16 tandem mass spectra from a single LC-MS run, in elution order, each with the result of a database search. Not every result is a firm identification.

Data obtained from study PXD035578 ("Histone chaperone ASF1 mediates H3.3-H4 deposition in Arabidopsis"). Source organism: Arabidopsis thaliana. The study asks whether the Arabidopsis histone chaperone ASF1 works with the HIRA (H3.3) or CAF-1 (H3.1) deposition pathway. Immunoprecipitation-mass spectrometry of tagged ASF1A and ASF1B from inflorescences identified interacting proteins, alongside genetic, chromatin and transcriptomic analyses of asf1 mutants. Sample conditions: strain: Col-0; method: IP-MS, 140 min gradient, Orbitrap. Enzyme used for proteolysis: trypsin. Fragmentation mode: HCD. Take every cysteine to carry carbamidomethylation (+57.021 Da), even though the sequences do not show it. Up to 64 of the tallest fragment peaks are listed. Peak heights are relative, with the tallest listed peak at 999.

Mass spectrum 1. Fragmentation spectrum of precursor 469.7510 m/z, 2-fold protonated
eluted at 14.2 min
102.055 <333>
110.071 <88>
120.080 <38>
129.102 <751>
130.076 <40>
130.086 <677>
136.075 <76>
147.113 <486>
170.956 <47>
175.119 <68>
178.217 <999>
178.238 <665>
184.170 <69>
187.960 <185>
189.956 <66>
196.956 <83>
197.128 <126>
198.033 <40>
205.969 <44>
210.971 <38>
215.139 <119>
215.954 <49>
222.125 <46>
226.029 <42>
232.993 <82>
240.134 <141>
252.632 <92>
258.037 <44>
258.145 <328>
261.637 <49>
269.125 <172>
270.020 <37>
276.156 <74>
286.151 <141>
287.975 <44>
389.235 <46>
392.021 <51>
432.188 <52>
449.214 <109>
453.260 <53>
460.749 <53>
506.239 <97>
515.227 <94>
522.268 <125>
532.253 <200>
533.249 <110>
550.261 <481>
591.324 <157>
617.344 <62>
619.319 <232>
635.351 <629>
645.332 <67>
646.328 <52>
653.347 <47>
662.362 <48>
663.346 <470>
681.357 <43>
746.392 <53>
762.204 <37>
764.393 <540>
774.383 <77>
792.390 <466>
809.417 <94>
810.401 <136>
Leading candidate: ERYTLEK (leaning, 65%)
Annotation: 102.06 a1; 129.10 y1-H2O; 130.09 y1-NH3; 136.08 Imm-Y; 147.11 y1; 197.13 internal TL-H2O; 215.14 internal TL; 258.15 y2-H2O; 269.13 b2-NH3; 276.16 y2; 286.15 b2; 389.24 y3; 432.19 b3-NH3; 449.21 b3; 460.75 p-H2O(2+); 522.27 a4; 532.25 b4-H2O; 550.26 b4; 635.35 a5; 645.33 b5-H2O; 653.35 y5; 663.35 b5; 764.39 a6; 774.38 b6-H2O; 792.39 b6

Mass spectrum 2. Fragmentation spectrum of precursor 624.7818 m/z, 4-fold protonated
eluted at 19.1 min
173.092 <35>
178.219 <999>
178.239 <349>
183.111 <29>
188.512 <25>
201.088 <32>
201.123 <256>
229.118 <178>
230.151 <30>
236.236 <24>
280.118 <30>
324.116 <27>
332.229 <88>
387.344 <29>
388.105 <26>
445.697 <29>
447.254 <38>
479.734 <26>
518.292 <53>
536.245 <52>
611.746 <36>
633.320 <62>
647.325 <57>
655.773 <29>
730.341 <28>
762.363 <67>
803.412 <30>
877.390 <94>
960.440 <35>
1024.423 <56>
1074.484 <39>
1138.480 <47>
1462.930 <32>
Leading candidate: VEVTKDEGQAEATNM(ox)DEDADGKK (fairly confident, 90%)
Annotation: 201.12 a2; 229.12 b2; 332.23 y3; 447.25 y4; 518.29 y5; 611.75 y11-NH3(2+); 633.32 y6; 655.77 y12(2+); 762.36 y7; 877.39 y8; 1024.42 y9

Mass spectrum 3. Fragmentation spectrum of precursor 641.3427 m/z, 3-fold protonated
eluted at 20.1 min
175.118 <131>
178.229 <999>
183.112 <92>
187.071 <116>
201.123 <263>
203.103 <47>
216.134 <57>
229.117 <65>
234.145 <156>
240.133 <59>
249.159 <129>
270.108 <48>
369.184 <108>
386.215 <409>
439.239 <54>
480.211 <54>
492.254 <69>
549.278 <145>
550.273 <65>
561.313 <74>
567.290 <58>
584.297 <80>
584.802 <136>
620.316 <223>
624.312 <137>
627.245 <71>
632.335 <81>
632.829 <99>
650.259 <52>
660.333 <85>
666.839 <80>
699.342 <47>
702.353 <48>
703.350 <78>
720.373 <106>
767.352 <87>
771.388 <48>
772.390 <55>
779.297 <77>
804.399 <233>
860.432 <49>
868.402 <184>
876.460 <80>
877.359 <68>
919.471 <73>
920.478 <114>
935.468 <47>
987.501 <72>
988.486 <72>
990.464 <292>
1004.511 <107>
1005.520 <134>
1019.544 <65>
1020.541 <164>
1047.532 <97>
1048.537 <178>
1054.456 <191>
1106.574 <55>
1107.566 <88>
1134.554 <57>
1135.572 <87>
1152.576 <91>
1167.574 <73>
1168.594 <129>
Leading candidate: none found
Seems to contain ions of: EVGETM(ox)AYPNR (2+, m/z 641.79): 175.12 y1; 229.12 b2; 386.22 y3; 549.28 y4; 620.32 y5; 767.35 y6; 868.40 y7; 1054.46 y9

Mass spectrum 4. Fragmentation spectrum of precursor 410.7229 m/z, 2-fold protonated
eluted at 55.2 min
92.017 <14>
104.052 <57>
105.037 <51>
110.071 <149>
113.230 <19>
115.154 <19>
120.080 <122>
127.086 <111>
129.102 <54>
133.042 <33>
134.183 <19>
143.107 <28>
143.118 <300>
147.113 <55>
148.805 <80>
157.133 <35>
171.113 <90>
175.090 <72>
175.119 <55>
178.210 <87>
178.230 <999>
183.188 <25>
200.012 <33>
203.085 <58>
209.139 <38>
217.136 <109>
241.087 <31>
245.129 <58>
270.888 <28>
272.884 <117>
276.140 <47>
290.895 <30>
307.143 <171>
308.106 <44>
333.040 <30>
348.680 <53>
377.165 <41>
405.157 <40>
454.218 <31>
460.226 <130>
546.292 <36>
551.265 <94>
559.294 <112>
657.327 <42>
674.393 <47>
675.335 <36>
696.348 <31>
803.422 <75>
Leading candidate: GIVPFCK (leaning, 80%)
Annotation: 120.08 Imm-F; 129.10 y1-H2O; 133.04 Imm-C(cam); 143.12 a2; 147.11 y1; 171.11 b2; 307.14 y2; 405.16 internal PFC; 551.27 y4

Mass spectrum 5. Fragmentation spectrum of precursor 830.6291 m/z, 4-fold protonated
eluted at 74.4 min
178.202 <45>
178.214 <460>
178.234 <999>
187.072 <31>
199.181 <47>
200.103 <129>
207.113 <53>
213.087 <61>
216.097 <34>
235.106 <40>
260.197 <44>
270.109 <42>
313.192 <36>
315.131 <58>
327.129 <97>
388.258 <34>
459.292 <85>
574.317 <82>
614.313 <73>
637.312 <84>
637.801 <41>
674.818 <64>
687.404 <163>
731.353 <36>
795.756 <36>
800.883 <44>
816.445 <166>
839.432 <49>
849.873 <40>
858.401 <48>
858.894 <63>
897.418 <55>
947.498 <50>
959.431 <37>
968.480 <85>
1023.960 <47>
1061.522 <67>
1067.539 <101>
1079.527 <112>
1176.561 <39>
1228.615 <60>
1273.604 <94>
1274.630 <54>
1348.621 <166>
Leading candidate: ENAGGKETQELAKDEDMAEPDNMEIDAQIK (fairly confident, 90%)
Annotation: 216.10 a2; 260.20 y2; 315.13 b3; 327.13 internal PDN; 388.26 y3; 459.29 y4; 574.32 y5; 637.31 y11(2+); 687.40 y6; 800.88 b15(2+); 816.45 y7; 849.87 b16-NH3(2+); 858.40 b16(2+); 897.42 b9-H2O; 947.50 y8; 959.43 b18(2+); 1023.96 b19(2+); 1061.52 y9; 1176.56 y10; 1273.60 y11

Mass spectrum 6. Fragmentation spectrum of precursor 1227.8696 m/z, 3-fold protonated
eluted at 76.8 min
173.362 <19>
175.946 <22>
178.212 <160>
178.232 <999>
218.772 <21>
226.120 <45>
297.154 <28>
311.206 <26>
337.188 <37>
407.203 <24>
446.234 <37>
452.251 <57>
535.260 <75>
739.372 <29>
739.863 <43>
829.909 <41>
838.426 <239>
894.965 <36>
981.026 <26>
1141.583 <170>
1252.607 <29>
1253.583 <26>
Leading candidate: unidentified

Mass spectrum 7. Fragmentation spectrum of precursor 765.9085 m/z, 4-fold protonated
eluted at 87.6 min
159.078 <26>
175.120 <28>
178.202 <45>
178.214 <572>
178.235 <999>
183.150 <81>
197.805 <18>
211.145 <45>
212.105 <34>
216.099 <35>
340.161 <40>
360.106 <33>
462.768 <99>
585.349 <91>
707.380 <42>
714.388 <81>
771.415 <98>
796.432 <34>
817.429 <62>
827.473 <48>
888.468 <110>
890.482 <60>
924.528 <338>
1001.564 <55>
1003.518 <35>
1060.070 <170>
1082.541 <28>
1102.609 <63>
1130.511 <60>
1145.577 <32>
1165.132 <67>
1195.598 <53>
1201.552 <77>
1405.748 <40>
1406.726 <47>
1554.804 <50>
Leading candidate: no reliable match

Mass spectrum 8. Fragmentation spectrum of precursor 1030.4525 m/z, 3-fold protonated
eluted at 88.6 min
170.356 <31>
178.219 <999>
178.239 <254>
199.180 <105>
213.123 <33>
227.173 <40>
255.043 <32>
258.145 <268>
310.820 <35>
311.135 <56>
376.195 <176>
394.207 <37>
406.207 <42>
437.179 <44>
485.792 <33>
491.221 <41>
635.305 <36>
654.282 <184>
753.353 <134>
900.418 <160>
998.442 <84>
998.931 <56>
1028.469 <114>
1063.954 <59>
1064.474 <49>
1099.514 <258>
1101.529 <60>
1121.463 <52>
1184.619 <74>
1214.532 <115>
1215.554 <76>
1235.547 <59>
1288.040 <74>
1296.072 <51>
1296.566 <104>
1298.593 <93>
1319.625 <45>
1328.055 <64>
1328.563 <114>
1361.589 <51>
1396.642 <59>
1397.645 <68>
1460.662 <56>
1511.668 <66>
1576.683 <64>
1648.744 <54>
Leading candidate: SGILGENNNMVTM(ox)HDVM(ox)DAQFVYDNSR (tentative, 45%) / SGILGENNNM(ox)VTMHDVM(ox)DAQFVYDNSR (tentative, 40%)
The site of the modification is ambiguous.
Annotation for the leading candidate: 258.15 b3; 376.20 y3; 491.22 y4; 654.28 y5; 753.35 y6; 900.42 y7; 1028.47 y8; 1099.51 y9; 1214.53 y10; 1361.59 y11; 1396.64 y12-CH4SO; 1397.65 y12-CH4SO+i; 1460.66 y12; 1511.67 y13-CH4SO; 1648.74 y14-CH4SO

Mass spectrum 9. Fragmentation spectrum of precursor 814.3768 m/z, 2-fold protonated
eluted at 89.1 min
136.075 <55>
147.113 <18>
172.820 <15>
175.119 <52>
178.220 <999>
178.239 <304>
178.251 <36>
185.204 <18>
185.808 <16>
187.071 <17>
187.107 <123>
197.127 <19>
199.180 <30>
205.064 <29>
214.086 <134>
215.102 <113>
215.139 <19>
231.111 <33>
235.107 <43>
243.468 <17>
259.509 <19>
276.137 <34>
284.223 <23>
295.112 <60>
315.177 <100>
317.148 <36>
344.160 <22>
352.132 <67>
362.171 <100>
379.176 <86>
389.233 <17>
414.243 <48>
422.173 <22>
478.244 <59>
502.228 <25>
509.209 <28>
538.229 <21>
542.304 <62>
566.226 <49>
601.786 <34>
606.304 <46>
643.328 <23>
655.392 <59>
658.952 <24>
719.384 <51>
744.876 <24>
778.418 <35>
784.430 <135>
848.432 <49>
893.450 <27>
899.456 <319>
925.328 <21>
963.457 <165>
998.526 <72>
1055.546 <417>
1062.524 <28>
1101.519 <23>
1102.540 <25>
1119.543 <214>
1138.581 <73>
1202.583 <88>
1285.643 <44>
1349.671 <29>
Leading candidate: unassigned

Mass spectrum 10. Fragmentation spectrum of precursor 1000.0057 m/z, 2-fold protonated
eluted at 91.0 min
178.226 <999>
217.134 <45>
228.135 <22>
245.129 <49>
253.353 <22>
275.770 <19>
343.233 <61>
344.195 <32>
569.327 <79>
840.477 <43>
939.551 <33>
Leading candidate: AEPFVEDNSAVASLPEPVK (tentative, 60%)
Annotation: 343.23 y3; 569.33 y5; 840.48 y8; 939.55 y9

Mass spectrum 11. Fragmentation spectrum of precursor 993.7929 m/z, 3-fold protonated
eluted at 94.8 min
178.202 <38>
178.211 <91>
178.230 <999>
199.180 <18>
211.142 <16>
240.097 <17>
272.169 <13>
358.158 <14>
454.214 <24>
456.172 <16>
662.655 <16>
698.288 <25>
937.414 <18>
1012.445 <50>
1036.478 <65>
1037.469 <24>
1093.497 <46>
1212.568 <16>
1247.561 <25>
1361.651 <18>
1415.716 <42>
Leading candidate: unidentified

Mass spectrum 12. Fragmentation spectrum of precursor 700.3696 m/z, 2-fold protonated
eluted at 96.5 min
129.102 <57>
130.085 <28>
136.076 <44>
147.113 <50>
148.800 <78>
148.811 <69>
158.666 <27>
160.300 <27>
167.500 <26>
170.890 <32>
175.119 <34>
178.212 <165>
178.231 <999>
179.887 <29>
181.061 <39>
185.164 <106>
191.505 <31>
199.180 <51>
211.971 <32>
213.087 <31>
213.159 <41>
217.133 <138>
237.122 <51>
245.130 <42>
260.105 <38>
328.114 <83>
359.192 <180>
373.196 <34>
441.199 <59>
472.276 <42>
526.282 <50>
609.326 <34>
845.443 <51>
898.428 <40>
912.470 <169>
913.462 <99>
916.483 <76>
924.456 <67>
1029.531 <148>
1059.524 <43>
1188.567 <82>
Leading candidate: not identified

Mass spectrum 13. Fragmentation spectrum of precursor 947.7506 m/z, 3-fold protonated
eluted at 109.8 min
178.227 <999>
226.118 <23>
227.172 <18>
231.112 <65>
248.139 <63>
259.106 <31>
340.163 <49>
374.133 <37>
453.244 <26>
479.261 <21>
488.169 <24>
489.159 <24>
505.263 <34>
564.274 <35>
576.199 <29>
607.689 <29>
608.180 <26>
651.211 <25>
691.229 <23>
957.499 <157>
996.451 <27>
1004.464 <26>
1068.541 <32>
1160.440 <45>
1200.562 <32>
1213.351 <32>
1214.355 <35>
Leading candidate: no reliable match

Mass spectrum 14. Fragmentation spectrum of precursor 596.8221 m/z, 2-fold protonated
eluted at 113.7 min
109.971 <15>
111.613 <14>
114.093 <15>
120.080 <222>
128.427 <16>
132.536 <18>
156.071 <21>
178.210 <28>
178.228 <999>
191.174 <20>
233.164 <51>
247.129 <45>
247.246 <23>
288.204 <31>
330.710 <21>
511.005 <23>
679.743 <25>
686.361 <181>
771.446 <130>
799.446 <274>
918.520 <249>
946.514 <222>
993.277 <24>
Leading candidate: not identified

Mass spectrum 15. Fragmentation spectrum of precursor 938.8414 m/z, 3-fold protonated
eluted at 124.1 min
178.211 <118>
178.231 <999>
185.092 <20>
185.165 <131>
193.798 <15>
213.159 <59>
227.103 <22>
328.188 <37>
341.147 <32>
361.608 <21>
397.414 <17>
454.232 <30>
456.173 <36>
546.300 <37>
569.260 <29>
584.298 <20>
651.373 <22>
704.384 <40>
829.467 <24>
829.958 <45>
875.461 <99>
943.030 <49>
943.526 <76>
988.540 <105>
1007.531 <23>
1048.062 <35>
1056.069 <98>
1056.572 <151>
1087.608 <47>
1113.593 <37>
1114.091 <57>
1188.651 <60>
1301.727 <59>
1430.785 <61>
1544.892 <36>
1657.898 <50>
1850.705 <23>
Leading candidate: not identified

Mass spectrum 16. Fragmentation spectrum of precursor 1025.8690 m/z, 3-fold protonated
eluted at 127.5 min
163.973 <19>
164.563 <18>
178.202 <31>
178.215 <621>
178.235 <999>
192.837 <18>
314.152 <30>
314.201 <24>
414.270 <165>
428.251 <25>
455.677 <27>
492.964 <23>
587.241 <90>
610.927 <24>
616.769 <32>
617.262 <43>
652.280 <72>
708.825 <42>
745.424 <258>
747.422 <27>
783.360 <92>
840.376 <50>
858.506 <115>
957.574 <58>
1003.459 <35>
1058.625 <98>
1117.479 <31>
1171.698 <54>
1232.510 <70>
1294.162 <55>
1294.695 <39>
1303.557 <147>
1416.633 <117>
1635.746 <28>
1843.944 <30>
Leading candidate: unidentified